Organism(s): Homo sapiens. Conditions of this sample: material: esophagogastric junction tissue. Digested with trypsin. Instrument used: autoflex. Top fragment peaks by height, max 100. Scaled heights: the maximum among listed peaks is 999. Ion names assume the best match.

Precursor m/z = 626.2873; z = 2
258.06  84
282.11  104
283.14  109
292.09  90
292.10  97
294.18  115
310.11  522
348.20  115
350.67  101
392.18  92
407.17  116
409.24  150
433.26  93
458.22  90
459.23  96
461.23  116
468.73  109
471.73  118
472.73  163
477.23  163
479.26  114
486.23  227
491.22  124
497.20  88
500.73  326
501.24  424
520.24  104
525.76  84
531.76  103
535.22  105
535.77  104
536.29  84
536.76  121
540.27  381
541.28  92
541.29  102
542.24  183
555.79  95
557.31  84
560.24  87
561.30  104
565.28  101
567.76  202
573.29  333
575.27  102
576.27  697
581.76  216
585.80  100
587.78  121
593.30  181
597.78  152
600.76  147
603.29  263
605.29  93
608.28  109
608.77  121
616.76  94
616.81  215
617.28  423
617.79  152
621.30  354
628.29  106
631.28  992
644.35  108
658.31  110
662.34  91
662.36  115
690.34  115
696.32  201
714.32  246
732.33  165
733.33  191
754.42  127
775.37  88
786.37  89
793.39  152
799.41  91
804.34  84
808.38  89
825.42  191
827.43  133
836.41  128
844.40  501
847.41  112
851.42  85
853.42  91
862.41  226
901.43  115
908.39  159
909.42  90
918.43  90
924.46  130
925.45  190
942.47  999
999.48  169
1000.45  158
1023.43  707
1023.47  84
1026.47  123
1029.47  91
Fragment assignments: 631.28 (y6) | 732.33 (y7) | 942.47 (y9) | 471.73 (y9++) | 540.27 (y10++) | 597.78 (y11++) | 310.11 (b3) | 407.17 (b4) | 621.30 (b6) | 775.37 (b8) | 862.41 (b9) | 581.76 (b11++) | 714.32 (y7-H2O) | 924.46 (y9-H2O) | 292.10 (b3-H2O) | 603.29 (b6-H2O) | 350.67 (b7-H2O++) | 844.40 (b9-H2O) | 491.22 (b10-H2O++) | 282.11 (a3) | 593.30 (a6) | 617.28 (prec-H2O++) | 348.20 (HPL internal) | 542.24 (PGSHY internal)
Proposed peptides:
1. GDHPLTPGSHYA, 99%
Theoretical neutral mass: 1250.5680 Da | Precursor error: -6.3 ppm | Intensity explained: 38% | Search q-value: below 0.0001 | Protein match: Calcium release-activated calcium channel protein 1 (ORAI1, Q96D31) | Location: 290-301 | Protein's organism: Homo sapiens | Measured neutral mass: 1250.560 Da | Order not fixed by the main ion series: P7-G8, H10-Y11
Likely also present: VKDDMTEVTGR, 2+, precursor 625.80. Ions: 458.22 (b4) | 662.34 (y6) | 793.39 (y7) | 918.43 (b8) | 1023.43 (y9)